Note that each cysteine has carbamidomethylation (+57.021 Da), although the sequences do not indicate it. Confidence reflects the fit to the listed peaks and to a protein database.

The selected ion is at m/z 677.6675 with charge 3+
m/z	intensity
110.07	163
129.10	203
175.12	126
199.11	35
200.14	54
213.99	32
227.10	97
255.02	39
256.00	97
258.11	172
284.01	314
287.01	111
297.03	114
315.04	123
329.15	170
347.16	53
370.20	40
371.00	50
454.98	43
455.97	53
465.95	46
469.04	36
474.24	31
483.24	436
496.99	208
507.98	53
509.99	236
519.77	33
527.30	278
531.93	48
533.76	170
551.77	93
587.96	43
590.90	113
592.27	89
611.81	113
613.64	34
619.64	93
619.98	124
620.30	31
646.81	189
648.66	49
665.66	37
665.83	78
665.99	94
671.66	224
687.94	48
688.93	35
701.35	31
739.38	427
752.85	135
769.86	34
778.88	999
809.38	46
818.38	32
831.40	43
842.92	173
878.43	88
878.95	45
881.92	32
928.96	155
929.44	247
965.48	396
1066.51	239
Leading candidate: SSTAKPEVEHPEPDHSKR
ID confidence: 99%
Modified residues: none
Explained intensity: 68%
Bonds covered: 11 of 17
From protein: Grainyhead-like protein 1 homolog (GRHL1, Q9NZI5)
Order not shown by the fragments: P6-E7, V8-E9, P11-E12, P13-D14, H15-K17
Ion assignments: 110.07 -> imm(H), 175.12 -> y1, 199.11 -> internal PE-CO, 200.14 -> internal AK, 227.10 -> internal PE, 258.11 -> b3-H2O, 329.15 -> b4-H2O, 347.16 -> b4, 370.20 -> y6^2+, 474.24 -> y8-H2O^2+, 483.24 -> y8^2+, 527.30 -> y4, 533.76 -> b10^2+, 551.77 -> y9^2+, 592.27 -> internal PEVEH, 619.64 -> y16^3+, 619.98 -> y16^3+ isotope, 646.81 -> b12^2+, 648.66 -> y17^3+, 665.83 -> y11^2+, 671.66 -> precursor-H2O^3+, 701.35 -> b7, 739.38 -> y6, 752.85 -> b14^2+, 778.88 -> y13^2+, 842.92 -> y14^2+, 878.43 -> y15^2+, 928.96 -> y16^2+, 929.44 -> b9, 965.48 -> y8, 1066.51 -> b10

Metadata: Organism(s): Homo sapiens. The digest was prepared with trypsin. Fragmentation type: HCD.